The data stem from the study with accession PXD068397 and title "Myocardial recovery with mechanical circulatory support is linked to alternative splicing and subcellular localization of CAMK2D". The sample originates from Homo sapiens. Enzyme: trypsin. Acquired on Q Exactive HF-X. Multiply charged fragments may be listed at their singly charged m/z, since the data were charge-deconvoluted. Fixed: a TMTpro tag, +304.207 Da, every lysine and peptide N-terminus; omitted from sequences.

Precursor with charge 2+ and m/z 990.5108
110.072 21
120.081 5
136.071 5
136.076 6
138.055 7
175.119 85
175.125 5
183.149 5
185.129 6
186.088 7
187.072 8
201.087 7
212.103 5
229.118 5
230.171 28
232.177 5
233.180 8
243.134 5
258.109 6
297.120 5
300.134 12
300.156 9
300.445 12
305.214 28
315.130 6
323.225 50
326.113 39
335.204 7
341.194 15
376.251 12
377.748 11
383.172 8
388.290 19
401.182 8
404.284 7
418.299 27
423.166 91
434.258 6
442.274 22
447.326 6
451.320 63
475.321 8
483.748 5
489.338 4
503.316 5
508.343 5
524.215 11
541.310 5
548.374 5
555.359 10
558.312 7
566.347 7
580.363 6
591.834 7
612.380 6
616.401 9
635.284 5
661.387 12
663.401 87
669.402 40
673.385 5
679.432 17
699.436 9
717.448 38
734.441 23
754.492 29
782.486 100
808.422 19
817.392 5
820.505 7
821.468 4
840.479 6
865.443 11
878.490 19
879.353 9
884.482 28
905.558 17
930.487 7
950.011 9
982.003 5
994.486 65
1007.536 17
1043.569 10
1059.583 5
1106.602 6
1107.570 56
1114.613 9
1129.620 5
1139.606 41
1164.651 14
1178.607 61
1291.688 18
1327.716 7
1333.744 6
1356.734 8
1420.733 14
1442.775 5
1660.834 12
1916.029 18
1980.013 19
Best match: LAGDM(ox)GELALEGAEGQV (strong)
Molecular formula: C77[13C]7H139N19[15N]2O31S | Precursor mass error: +11.5 ppm | Backbone bonds with an ion: 10 of 16 | Organism: Homo sapiens | Measured neutral mass: 1979.007 Da
Marked peaks: y2-NH3 at 229.118; whole tag at 305.214; b1 at 418.299; b2 at 489.338; b4 at 661.387; b5 at 808.422; b6 at 865.443; b7-CH4SO at 930.487; b7 at 994.486; b8-CH4SO at 1043.569; b8 at 1107.570; b9-CH4SO at 1114.613; b9 at 1178.607; b10 at 1291.688; b11-CH4SO at 1356.734; b11 at 1420.733